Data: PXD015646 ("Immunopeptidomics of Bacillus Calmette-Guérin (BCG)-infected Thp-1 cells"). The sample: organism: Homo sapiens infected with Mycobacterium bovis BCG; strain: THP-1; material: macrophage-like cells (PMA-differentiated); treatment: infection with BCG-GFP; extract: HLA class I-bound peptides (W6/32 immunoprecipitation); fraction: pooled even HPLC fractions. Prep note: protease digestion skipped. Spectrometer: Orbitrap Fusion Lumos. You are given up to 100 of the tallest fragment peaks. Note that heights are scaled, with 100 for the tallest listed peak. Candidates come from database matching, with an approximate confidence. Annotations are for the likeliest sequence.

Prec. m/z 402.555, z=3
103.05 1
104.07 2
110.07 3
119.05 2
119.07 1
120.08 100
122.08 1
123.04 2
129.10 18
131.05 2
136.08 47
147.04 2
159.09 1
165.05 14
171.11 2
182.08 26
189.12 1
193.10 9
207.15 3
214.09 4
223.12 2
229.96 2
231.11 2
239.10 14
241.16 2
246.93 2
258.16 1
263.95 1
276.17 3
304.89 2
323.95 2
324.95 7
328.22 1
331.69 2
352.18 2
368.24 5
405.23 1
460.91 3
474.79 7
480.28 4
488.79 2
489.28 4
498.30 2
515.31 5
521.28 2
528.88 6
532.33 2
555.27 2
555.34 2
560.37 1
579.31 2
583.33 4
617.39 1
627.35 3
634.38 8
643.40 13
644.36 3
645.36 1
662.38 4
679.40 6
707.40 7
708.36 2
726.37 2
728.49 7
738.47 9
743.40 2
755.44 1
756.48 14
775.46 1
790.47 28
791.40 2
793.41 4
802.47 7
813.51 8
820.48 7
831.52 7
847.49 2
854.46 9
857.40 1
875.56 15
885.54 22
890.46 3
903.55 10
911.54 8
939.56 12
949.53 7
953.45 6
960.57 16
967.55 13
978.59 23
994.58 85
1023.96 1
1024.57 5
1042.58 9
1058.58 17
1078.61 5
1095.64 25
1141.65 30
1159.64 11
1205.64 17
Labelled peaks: y1 +Y 182.08 | y2 +G 239.10 | y3 +I 352.18 | y4 +K 480.28 | y5 +F 627.35 | y6 +K 755.44 | y7 +R 911.54 | y8 +M(ox) 1058.58 | b4 579.31 | b5 +F 726.37 | b6 +K 854.46 | b7 +I 967.55 | b8 +G 1024.57 | y8-CH4SO 994.58 | y8-NH3²⁺ 521.28 | b2-CH4SO 231.11 | b4-CH4SO 515.31 | b5-CH4SO 662.38 | b5-H2O 708.36 | b6-CH4SO 790.47 | b7-CH4SO 903.55 | b7-H2O 949.53 | b8-CH4SO 960.57 | a7 939.56 | p 1205.64 | int. RKFK 560.37 | imm(F) 120.08 | imm(Y) 136.08
ID: FM(ox)RKFKIGY 99%
Modified residues: oxidation on M2; Bonds covered: 8 of 8; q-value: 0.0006; Protein match: Neuropilin-1 (NRP1, O14786); Measured neutral mass: 1204.643 Da; Order not shown by the fragments: none